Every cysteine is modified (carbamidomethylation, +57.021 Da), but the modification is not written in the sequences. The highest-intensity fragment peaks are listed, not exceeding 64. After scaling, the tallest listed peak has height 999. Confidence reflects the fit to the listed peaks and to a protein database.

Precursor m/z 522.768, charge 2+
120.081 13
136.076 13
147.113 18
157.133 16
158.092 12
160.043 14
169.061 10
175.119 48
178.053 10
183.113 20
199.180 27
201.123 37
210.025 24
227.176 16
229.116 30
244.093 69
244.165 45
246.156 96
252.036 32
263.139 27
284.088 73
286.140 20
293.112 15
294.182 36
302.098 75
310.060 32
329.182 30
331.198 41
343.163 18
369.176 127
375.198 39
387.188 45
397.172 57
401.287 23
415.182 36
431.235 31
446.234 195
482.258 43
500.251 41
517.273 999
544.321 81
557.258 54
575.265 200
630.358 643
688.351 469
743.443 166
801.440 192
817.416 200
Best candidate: EGDLIAAQ(+0.98)AR - 99%
Formula: C43H73N13O17
Monoisotopic mass: 1043.5247 Da
Backbone bonds with an ion: 7 of 9
From protein: Prelamin-A/C (LMNA, P02545)
Location: 124-133
Residues the ladder does not order: E1-D3
Identified fragments:
* 158.092 = y1-17
* 169.061 = b2-18
* 175.119 = y1
* 199.180 = internal LI-28
* 227.176 = internal LI
* 246.156 = y2
* 284.088 = b3-18
* 286.140 = internal GDL
* 302.098 = b3
* 343.163 = internal AAQ(+0.98)A
* 375.198 = y3
* 387.188 = a4
* 397.172 = b4-18
* 415.182 = b4
* 446.234 = y4
* 500.251 = y5-17
* 517.273 = y5
* 630.358 = y6
* 743.443 = y7

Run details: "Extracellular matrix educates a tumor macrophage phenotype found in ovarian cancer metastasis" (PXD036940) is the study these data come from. Sample species: Homo sapiens. Enzyme used for proteolysis: trypsin. What were the spectra measured on? Q Exactive.